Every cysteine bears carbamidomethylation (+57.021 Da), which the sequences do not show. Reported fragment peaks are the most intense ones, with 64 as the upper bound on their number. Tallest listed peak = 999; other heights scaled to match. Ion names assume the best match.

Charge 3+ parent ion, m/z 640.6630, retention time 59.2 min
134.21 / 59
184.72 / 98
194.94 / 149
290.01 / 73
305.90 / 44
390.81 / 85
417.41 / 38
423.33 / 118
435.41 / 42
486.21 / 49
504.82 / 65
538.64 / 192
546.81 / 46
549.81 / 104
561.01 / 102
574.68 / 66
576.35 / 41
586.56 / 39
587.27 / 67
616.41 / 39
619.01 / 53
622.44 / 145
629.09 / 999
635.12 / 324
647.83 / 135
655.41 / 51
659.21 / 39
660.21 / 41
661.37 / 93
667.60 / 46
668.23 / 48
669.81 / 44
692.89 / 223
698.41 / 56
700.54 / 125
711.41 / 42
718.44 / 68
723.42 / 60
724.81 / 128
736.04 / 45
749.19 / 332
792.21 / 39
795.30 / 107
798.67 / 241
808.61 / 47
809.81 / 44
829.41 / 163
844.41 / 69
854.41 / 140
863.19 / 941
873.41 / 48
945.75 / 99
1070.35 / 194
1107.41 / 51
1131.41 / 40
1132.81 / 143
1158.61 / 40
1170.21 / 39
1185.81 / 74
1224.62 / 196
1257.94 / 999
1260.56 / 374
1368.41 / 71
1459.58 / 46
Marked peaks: 723.42 = y7; 390.81 = y8++ +G; 290.01 = y9+++ +S; 692.89 = y13++; 749.19 = y14++ +I; 798.67 = y15++ +V; 863.19 = y16++ +E; 194.94 = b2 +GH; 795.30 = b7; 667.60 = b12++; 724.81 = b13++ +I; 873.41 = b17++; 854.41 = y16-H2O++; 423.33 = b4 or y12-H2O+++
Candidates:
1. GHEVIVCEESGHIGGLAR: confident, 99%
Modified residues: only the fixed ones
Chemical formula: C80H130N26O27S
Monoisotopic mass: 1918.9319 Da
Intensity explained: 31%
Bonds covered: 11 of 17
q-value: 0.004
Observed mass: 1918.967 Da

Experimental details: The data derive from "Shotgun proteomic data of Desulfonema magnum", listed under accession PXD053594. Source organism: Desulfonema magnum str. Montpellier. The sample: material: cells; medium: succinate; extract: whole-cell lysate, in-solution tryptic digest (shotgun). For digestion, trypsin was used. The instrument in this experiment was Bruker Daltonics amaZon series. Fragments were measured at unit resolution, so match them within 0.5 m/z.